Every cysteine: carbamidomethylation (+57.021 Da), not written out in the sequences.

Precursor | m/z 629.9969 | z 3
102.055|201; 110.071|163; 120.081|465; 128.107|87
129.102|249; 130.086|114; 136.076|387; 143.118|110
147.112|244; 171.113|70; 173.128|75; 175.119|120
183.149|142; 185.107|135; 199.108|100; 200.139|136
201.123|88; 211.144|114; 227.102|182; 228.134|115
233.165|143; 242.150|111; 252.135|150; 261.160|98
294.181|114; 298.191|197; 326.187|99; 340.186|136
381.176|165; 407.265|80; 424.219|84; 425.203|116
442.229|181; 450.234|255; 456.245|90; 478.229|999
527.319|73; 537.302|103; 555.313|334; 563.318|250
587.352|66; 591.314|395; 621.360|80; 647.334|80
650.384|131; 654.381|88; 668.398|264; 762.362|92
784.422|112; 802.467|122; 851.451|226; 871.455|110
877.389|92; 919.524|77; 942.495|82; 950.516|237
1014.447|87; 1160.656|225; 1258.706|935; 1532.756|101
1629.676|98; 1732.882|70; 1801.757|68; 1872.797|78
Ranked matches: {"TPLATLGYEASYDIFVK": "good, 90%"}
Molecular formula: C89H134N18O27
Error: +1.2 ppm
Cleavages seen: 7 of 16
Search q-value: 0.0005
Order taken from the database: T1-P2, L3-G7, Y8-E9, D13-V16
Annotation: {"147.112": "y1", "621.360": "y5", "784.422": "y6", "871.455": "y7", "942.495": "y8", "199.108": "b2", "654.381": "b7", "129.102": "y1-H2O", "130.086": "y1-NH3", "294.181": "b3-H2O", "171.113": "a2", "102.055": "imm. E", "120.081": "imm. F", "136.076": "imm. Y"}

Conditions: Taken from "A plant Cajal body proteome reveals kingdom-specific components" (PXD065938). The specimen is from Nicotiana benthamiana. Sample details: material: leaf nuclear fractions and isolated Cajal bodies; extract: fluorescence-activated sorted nuclei and particles, crosslink reversed; method: label-free, Orbitrap Exploris 480, top20 HCD; pooled peak list. Peptides were generated by digestion with trypsin. Peaks come from MaxQuant's processed lists, in which most multiply charged fragments are given as 1+.